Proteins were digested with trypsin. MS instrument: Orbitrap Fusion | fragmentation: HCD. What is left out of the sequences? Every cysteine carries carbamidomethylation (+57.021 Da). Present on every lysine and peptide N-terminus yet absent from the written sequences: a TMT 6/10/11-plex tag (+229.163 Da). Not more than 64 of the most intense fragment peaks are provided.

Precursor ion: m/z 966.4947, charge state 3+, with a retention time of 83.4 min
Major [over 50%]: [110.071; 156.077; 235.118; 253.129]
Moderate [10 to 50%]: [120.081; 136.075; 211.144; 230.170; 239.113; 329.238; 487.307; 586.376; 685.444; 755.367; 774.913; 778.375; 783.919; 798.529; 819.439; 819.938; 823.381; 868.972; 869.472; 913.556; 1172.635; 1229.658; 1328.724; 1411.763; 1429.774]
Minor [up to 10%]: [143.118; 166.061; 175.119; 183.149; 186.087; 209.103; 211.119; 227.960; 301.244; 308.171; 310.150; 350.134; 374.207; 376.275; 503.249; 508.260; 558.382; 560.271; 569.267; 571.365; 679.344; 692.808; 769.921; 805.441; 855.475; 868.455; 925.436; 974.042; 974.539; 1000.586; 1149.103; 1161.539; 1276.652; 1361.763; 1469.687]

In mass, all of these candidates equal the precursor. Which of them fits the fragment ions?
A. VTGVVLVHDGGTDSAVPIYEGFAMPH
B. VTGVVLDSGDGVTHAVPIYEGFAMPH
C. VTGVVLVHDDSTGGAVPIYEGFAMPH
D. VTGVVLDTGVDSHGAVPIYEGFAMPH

B - VTGVVLDSGDGVTHAVPIYEGFAMPH.

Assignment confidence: almost certain
Peak annotations:
110.071  H immonium
253.129  y2
156.077  y1
235.118  y2-18
869.472  b16^2+ M+1
685.444  b5
586.376  b4
819.938  b15^2+ M+1
913.556  b7
230.170  intact tag
819.439  b15^2+
120.081  F immonium
798.529  b6
1429.774  b13
1229.658  b11
868.972  b16^2+
1172.635  b10
783.919  b14^2+
774.913  b14-18^2+
329.238  b1
239.113  int(TH)
1328.724  b12
1411.763  b13-18
211.144  int(PI)
487.307  b3
136.075  Y immonium
974.539  b18^2+ M+1
310.150  int(THA)
209.103  int(HA)
558.382  a4
183.149  int(PI-28)
374.207  int(PIY)
301.244  a1
1000.586  b8
974.042  b18^2+
503.249  int(PIYE)
350.134  int(YEG)
1161.539  y10
211.119  int(TH-28)
560.271  int(PIYEG)
308.171  int(HAV)